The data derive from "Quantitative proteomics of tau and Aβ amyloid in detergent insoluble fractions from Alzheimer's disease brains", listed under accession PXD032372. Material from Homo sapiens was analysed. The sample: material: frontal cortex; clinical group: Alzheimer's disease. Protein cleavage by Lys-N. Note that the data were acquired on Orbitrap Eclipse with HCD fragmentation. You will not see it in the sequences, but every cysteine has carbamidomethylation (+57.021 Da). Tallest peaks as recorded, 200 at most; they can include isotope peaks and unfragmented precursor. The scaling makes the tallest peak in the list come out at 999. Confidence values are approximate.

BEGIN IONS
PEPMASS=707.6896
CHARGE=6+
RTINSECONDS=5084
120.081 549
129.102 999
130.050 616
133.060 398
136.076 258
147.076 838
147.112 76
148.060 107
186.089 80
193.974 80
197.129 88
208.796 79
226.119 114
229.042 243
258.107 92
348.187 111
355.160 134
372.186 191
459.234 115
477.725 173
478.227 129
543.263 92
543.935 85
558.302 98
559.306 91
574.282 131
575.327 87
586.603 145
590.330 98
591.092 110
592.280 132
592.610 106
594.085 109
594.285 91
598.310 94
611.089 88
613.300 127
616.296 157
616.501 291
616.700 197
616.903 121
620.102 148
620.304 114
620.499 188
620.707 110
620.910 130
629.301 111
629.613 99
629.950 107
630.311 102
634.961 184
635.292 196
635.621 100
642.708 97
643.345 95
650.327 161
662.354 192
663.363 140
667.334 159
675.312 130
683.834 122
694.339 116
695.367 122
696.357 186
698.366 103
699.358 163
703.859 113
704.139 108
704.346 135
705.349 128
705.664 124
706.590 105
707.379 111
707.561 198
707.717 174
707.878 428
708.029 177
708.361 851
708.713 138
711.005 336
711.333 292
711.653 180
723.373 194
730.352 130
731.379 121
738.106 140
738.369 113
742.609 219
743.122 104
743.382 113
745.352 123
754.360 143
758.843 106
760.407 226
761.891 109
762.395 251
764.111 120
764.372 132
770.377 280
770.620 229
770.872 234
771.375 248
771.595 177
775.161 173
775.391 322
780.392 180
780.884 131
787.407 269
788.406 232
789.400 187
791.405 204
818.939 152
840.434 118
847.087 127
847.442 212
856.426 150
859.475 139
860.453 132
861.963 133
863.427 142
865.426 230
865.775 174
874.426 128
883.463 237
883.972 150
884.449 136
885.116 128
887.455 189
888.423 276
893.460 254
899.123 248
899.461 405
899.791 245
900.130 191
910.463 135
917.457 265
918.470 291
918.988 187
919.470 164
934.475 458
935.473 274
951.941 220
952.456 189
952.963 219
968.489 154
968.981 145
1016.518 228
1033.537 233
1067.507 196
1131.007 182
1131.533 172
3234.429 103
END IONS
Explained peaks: 147.076: y1 +Q | 372.186: y3 +PQ | 787.407: y7 | 934.475: y8 +F | 1033.537: y9 +V | 459.234: b4 | 558.302: b5 +V | 695.367: b6 +H | 348.187: b6^2 | 477.725: b9^2 +GSD | 598.310: b11^2 +LK | 592.280: b16^3 | 951.941: b17^2 +Q | 634.961: b17^3 | 711.005: b19^3 +LD | 130.050: y1-NH3 | 258.107: y2-NH3 | 355.160: y3-NH3 | 698.366: y6-H2O | 770.377: y7-NH3 | 917.457: y8-NH3 | 1016.518: y9-NH3 | 120.081: immonium F | 478.227: b9^2 M+1 | 592.610: b16^3 M+1 | 635.292: b17^3 M+1 | 635.621: b17^3 M+2 | 711.333: b19^3 M+1 | 771.375: y7-NH3 M+1 | 788.406: y7 M+1 | 935.473: y8 M+1
Candidate sequences:
- KACVVHGSDLKDM(ox)TSEQLDEILKNHTEIVFARTSPQQ (good)
Modified residues: oxidation on M13 | Formula: C180H294N52O62S2 | Intensity explained: 26% | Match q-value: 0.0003 | From protein: Sodium/potassium-transporting ATPase subunit alpha-2 (ATP1A2, P50993) | Species: Homo sapiens | Neutral mass: 4240.094 Da | Order not shown by the fragments: K1-V4, G7-D9, L10-K11, D12-E16, L18-D19, E20-I28, A31-S34, P35-Q36